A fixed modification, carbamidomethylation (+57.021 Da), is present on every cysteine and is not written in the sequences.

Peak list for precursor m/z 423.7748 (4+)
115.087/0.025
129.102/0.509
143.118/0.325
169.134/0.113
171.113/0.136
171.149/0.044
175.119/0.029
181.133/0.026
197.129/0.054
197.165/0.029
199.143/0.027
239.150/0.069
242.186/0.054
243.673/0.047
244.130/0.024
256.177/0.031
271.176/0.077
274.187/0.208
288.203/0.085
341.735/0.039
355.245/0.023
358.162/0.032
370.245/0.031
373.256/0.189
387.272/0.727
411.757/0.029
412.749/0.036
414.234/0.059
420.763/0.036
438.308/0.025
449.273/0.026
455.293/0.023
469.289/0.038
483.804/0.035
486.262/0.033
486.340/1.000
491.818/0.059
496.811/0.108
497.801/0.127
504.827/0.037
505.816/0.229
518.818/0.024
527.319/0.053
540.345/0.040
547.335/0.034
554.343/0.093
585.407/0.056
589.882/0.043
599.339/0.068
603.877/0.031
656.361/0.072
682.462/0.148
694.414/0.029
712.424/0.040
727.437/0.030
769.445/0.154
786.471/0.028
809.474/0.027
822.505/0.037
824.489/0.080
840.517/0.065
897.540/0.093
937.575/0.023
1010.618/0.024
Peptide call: AVKDLEIKIPVVVRL 99%
PTMs: none
Chemical formula: C79H142N20O20
Calculated monoisotopic mass: 1691.0709 Da
Share of listed intensity explained: 66%
Bond coverage: 11 of 14
Protein: Succinate--CoA ligase [ADP-forming] subunit beta, mitochondrial (SUCLA2, Q9P2R7)
Protein positions: 394-408
Protein's organism: Homo sapiens
Order not fixed by the main ion series: A1-V2, K3-D4, R14-L15
Annotation: 288.20 is y2, 387.27 is y3, 486.34 is y4, 243.67 is y4(2+), 585.41 is y5, 682.46 is y6, 341.74 is y6(2+), 171.11 is b2, 414.23 is b4, 527.32 is b5, 656.36 is b6, 769.45 is b7, 897.54 is b8, 449.27 is b8(2+), 1010.62 is b9, 505.82 is b9(2+), 554.34 is b10(2+), 603.88 is b11(2+), 271.18 is y2-NH3, 370.25 is y3-NH3, 496.81 is b9-H2O(2+), 143.12 is a2, 169.13 is internal PV-CO, 171.15 is internal VV-CO, 197.13 is internal PV, 199.14 is internal VV, 242.19 is internal IK, 244.13 is internal KD, 256.18 is internal VR, 355.25 is internal VVR, 358.16 is internal DLE, 438.31 is internal KIPV

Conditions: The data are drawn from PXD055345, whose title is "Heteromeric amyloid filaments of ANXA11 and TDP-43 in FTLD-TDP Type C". Organism of origin: Homo sapiens. Experimental condition: material: prefrontal cortex, sarkosyl-insoluble filament extract; clinical group: FTLD-TDP type C; extract: sarkosyl-insoluble, chymotrypsin digest; fraction: 3. Enzyme: chymotrypsin. Instrument: Q Exactive Plus (fragmentation by HCD).